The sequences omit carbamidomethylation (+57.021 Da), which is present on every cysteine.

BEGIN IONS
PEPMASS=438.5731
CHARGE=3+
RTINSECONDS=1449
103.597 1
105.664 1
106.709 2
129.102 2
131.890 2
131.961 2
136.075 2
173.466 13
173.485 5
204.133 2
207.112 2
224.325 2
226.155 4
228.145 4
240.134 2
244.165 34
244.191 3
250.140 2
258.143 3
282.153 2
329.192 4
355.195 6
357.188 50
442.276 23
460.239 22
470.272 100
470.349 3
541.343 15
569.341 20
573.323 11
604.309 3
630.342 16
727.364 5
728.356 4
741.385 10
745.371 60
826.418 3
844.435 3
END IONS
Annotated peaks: 470.27 b4 | 745.37 y7 | 357.19 b3 | 244.17 y2 | 442.28 a4 | 460.24 y4 | 569.34 b5 | 630.34 y6 | 541.34 a5 | 573.32 y5 | 741.39 b7 | 355.20 y3-H2O | 727.36 y7-H2O | 329.19 a3 | 226.16 y2-H2O | 228.15 b2 | 844.44 y8 | 826.42 y8-H2O | 258.14 internal GLS | 129.10 y1-H2O | 240.13 internal GLS-H2O
First choice: RAEIVN[Deamidated]GLSEPK
Match probability: 0.99
Runners-up: none
Modified residues: deamidation on N6
Precursor mass error: -0.9 ppm
Matched intensity: 88%
Cleavages seen: 8 of 11
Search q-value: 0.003
From protein: Nucleosome assembly protein Nap2 (nap2, B6JX16)
Residues: 134-145
Precursor neutral mass: 1312.697 Da

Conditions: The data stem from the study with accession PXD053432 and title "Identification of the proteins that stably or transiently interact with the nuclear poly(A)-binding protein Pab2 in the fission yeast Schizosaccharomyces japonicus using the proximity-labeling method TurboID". The sample was taken from Schizosaccharomyces japonicus. Experimental condition: material: vegetative cells; genotype: Pab2-TurboID fusion; treatment: bait: Pab2-TurboID proximity labeling; extract: streptavidin enrichment of biotinylated proteins. The peptides come from proteins digested with trypsin. Acquired on Orbitrap Fusion with HCD.